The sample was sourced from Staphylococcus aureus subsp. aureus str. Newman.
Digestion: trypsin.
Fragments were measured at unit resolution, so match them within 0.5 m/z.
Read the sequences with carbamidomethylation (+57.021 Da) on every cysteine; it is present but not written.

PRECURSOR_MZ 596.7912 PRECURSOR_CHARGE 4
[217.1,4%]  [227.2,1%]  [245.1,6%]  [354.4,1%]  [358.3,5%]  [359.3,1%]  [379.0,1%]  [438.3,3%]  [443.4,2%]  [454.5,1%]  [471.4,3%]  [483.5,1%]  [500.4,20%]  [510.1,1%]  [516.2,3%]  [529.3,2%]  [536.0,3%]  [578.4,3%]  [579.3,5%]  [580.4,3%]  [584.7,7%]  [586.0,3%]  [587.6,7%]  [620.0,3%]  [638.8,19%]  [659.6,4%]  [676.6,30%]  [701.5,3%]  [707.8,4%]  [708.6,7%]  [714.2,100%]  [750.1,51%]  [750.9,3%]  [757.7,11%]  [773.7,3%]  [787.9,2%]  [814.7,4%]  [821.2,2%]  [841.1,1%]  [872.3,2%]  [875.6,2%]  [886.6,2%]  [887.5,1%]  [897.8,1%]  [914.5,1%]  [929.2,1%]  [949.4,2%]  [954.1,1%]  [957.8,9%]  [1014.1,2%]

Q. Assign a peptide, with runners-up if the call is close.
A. LMILGNDEPYNNEFKKDESK (confidence 0.99)

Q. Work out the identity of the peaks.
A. 245.1 is b2; 358.3 is b3; 359.3 is b3 M+1; 471.4 is b4; 500.4 is a5 or y12^3; 638.8 is y16^3; 676.6 is y17^3; 701.5 is y11^2; 714.2 is y18^3; 750.1 is y12^2; 757.7 is y19^3 or b7; 814.7 is y13^2; 957.8 is y16^2

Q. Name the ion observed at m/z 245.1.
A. The ion observed at m/z 245.1 is b2. It represents the first 2 residues (LM), charge 1+.

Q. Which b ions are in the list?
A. b2, b3 and b4.